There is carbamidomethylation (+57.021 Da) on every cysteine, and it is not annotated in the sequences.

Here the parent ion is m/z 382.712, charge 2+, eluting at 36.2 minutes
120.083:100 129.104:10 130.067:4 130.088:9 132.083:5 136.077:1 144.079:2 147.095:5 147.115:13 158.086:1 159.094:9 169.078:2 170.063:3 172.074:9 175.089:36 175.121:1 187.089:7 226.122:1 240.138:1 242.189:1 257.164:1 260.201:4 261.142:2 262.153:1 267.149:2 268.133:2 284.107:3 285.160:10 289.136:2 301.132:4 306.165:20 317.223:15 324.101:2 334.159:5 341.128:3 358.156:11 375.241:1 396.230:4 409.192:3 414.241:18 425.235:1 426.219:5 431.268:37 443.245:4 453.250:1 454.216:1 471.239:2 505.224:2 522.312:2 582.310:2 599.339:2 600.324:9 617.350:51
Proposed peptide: FWNGLK (confident, 99%)
Protein match: Leucine-rich repeat and IQ domain-containing protein 3 (LRRIQ3, A6PVS8)
Observed mass: 763.409 Da
Order not fixed by the main ion series: none
Explained peaks: 120.083 is imm F, 129.104 is y1-H2O, 130.088 is y1-NH3, 144.079 is int(NG-CO), 147.115 is y1, 159.094 is imm W, 172.074 is int(NG), 242.189 is y2-H2O, 260.201 is y2, 285.160 is int(NGL), 301.132 is int(WN), 306.165 is a2, 317.223 is y3, 334.159 is b2, 358.156 is int(WNG), 414.241 is y4-NH3, 431.268 is y4, 471.239 is int(WNGL), 505.224 is b4, 600.324 is y5-NH3, 617.350 is y5

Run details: Derived from Homo sapiens. The proteins were cleaved with trypsin. Acquired with HCD fragmentation.